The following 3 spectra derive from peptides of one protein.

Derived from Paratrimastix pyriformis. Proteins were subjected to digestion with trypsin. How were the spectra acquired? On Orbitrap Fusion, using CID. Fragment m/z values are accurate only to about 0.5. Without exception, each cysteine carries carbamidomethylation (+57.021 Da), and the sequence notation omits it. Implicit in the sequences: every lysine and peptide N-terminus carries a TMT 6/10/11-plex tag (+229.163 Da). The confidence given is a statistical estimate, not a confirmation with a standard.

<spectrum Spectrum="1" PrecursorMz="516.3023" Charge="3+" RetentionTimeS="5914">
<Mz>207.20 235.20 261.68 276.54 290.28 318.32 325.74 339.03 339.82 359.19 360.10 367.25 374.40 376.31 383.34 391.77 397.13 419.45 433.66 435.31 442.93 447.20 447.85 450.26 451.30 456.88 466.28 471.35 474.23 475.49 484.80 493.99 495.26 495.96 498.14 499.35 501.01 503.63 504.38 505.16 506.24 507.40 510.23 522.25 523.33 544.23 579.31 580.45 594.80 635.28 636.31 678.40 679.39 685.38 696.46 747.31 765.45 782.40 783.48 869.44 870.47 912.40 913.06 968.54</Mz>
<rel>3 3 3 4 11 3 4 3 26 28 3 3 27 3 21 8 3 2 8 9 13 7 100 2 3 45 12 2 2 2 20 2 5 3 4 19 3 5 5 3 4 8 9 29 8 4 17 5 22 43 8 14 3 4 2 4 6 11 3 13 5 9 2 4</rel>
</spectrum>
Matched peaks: y3+ (359.19) | y4+ (522.25) | y5+ (635.28) | y5++ (318.32) | y6+ (782.40) | y6++ (391.77) | y7+ (869.44) | y7++ (435.31) | y8+ (968.54) | y8++ (484.80) | b1+ (367.25) | b2+ (466.28) | b3+ (579.31) | b3++ (290.28) | b4+ (678.40) | b4++ (339.82) | b5+ (765.45) | b5++ (383.34) | b6+ (912.40) | b6++ (456.88) | b8++ (594.80) | b5-H2O++ (374.40) | b6-H2O++ (447.85) | prec-H2O+++ (510.23) | y3+ isotope (360.10) | y4+ isotope (523.33) | b3+ isotope (580.45) | y5+ isotope (636.31) | b4+ isotope (679.39) | y6+ isotope (783.48) | y7+ isotope (870.47)
Likeliest peptide: HVLVSFIYPSR
Certainty: 99%

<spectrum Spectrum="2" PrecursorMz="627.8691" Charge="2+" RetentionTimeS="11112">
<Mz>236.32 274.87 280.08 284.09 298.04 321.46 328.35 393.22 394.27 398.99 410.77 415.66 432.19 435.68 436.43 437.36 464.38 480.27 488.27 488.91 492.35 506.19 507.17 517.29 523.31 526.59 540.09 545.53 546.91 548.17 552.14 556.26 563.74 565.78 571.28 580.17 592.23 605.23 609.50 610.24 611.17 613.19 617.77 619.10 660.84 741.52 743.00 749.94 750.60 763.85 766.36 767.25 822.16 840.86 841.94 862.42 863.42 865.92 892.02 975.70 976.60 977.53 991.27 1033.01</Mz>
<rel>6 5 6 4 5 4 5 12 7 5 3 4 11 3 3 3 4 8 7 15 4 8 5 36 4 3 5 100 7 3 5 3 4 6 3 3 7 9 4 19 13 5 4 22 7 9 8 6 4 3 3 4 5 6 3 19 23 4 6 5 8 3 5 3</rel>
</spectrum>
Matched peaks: y3+ (280.08) | y4+ (393.22) | y5+ (506.19) | y6+ (605.23) | b2+ (464.38) | b6+ (862.42) | b7+ (975.70) | prec-H2O++ (619.10)
Likeliest peptide: SFVSVILGGF
Certainty: 99%

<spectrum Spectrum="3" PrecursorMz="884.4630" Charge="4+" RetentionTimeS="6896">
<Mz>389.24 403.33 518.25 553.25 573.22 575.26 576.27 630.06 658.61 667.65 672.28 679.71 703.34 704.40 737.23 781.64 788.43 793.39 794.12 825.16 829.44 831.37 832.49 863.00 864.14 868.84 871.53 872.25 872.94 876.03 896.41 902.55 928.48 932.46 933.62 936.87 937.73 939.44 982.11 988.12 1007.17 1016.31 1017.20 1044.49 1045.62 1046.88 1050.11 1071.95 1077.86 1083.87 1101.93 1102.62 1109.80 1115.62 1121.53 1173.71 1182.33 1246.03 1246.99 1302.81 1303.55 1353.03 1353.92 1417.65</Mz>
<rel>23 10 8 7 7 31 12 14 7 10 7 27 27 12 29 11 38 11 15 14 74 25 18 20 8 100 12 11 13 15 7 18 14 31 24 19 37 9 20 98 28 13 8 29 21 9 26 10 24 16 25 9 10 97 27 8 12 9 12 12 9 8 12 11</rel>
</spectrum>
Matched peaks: y3+ (389.24) | y4+ (518.25) | y5+ (575.26) | y6+ (703.34) | y7+ (831.37) | y8+ (932.46) | y10+ (1173.71) | y14++ (781.64) | y16++ (896.41) | b3++ (403.33) | b4+ (902.55) | b7++ (573.22) | b8++ (630.06) | b11++ (793.39) | b12++ (829.44) | b14++ (936.87) | b16++ (1016.31) | b17++ (1044.49) | b22++ (1353.03) | b3-NH3+ (788.43) | b16-H2O++ (1007.17) | y5+ isotope (576.27) | y6+ isotope (704.40)
Likeliest peptide: SMKPGSVIVDLASETGGNCQLTQQGETIR
Certainty: 99%

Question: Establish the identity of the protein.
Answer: NAD(P) transhydrogenase, mitochondrial (PAPYR_8461, B0F474).

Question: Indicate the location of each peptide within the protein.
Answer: SFVSVILGGF (299-308), HVLVSFIYPSR (628-638), SMKPGSVIVDLASETGGNCQLTQQGETIR (815-843).

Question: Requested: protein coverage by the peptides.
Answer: Sequence coverage is 4% (50 of 1151 residues).